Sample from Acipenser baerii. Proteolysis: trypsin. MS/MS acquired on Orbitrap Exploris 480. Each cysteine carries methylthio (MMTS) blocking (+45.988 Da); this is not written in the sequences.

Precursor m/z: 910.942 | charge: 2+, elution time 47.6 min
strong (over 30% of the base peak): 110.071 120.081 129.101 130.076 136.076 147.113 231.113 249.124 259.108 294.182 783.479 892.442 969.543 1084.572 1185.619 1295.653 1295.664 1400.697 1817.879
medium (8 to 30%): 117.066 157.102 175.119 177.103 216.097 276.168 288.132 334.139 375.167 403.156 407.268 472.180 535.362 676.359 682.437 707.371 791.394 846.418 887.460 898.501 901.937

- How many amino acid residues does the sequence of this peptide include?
  The peptide is 16 residues long.

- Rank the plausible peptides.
  EFGSSQTDADTFKLFK (99%)

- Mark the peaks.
  147.113 is y1, 294.182 is y2, 407.268 is y3, 535.362 is y4, 682.437 is y5, 783.479 is y6, 898.501 is y7, 969.543 is y8, 1084.572 is y9, 1185.619 is y10, 1400.697 is y12, 846.418 is y15^2+, 334.139 is b3, 129.101 is y1-H2O, 1295.664 is y11-H2O, 259.108 is b2-H2O, 403.156 is b4-H2O, 249.124 is a2, 901.937 is p-H2O^2+, 216.097 is int SQ, 120.081 is imm. F

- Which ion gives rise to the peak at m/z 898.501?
  What appears at m/z 898.501 is y7, namely the last 7 residues (DTFKLFK), charge 1+.

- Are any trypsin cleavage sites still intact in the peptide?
  1 in total, after K13.

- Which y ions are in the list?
  y1, y2, y3, y4, y5, y6, y7, y8, y9, y10, y12 and y15.